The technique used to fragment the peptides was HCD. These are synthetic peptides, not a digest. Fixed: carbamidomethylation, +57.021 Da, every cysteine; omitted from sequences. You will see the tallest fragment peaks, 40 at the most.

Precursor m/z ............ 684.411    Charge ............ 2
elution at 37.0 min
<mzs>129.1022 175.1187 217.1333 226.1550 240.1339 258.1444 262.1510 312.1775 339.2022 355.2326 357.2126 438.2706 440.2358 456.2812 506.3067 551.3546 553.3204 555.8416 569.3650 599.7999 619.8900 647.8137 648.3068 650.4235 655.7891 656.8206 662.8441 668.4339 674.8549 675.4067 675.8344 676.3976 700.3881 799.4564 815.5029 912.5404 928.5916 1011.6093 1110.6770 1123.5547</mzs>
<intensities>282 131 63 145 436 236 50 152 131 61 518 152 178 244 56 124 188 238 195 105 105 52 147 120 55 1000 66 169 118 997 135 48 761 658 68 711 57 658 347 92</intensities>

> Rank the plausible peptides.
EKVVLVFLQHR
Estimated confidence: confident, 99%

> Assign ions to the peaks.
m/z 175.1187: y1
m/z 240.1339: b2-H2O
m/z 258.1444: b2
m/z 312.1775: y2
m/z 339.2022: b3-H2O
m/z 357.2126: b3
m/z 438.2706: b4-H2O
m/z 440.2358: y3
m/z 456.2812: b4
m/z 506.3067: y8++
m/z 551.3546: b5-H2O
m/z 553.3204: y4
m/z 555.8416: y9++
m/z 569.3650: b5
m/z 619.8900: y10++
m/z 650.4235: b6-H2O
m/z 668.4339: b6
m/z 675.4067: prec-H2O++
m/z 700.3881: y5
m/z 799.4564: y6
m/z 815.5029: b7
m/z 912.5404: y7
m/z 928.5916: b8
m/z 1011.6093: y8
m/z 1110.6770: y9

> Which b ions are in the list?
b2, b3, b4, b5, b6, b7 and b8.

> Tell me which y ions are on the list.
y1, y2, y3, y4, y5, y6, y7, y8, y9 and y10.

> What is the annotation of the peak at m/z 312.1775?
The peak at m/z 312.1775 belongs to y2, i.e. the last 2 residues (HR), charge 1+.